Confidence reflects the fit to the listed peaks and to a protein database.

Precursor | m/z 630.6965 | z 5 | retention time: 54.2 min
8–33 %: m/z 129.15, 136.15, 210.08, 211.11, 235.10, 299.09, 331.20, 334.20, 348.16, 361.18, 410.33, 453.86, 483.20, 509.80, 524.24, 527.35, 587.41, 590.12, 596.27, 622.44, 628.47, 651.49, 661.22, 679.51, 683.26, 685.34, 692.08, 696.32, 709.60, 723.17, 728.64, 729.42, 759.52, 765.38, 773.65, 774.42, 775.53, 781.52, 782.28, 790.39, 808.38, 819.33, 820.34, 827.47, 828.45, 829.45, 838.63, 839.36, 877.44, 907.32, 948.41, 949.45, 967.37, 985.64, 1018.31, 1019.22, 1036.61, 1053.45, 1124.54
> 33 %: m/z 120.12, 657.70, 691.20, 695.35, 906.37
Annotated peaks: none made
Possible identities: not identified
Observed mass: 3148.446 Da

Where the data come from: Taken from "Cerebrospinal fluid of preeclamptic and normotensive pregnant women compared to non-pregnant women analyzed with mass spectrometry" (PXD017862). The sample was taken from Homo sapiens. Conditions of this sample: material: cerebrospinal fluid. Protein cleavage by trypsin. Tandem mass spectra were obtained on Orbitrap Fusion Lumos by means of HCD fragmentation. The fragment scans are low resolution (about ±0.5 m/z).